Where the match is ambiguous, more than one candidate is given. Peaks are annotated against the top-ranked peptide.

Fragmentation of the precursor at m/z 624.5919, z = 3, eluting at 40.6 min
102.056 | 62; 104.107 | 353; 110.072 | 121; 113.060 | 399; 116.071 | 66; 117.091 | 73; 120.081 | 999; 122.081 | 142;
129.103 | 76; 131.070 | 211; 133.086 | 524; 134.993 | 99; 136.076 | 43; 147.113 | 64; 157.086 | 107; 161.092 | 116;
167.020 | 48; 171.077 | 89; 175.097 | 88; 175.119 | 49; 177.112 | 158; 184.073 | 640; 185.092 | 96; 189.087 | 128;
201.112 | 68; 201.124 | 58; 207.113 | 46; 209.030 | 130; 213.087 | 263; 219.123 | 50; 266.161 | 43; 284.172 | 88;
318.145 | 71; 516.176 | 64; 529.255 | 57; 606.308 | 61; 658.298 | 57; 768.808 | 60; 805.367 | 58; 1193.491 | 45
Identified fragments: y1 at 147.11 | y2 at 284.17 | y4 at 529.26 | y5 at 658.30 | y6 at 805.37 | y10 at 1193.49 | y13^2+ at 768.81 | b2 at 189.09 | y1-H2O at 129.10 | y2-H2O at 266.16 | b2-H2O at 171.08 | b3-H2O at 318.15 | a2 at 161.09 | internal PDMGD at 516.18 | imm. E at 102.06 | imm. H at 110.07 | imm. F at 120.08
Sequences that fit:
1) TSFPDMGDSEFENMHK (confidence 99%)
Mods: none | Elemental formula: C79H114N20O29S2 | Error: +2.0 ppm | Matched intensity: 37% | Bond coverage: 8 of 15 | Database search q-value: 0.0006 | Observed mass: 1870.754 Da | Stretches of unproven order: T1-S2, P4-M6, G7-E10, N13-M14

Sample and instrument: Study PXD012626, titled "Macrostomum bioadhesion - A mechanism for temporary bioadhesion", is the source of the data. Organism(s): Macrostomum lignano. Conditions of this sample: strain: DV1. Digestion enzyme: trypsin. Fragmentation: HCD; instrument: Q Exactive.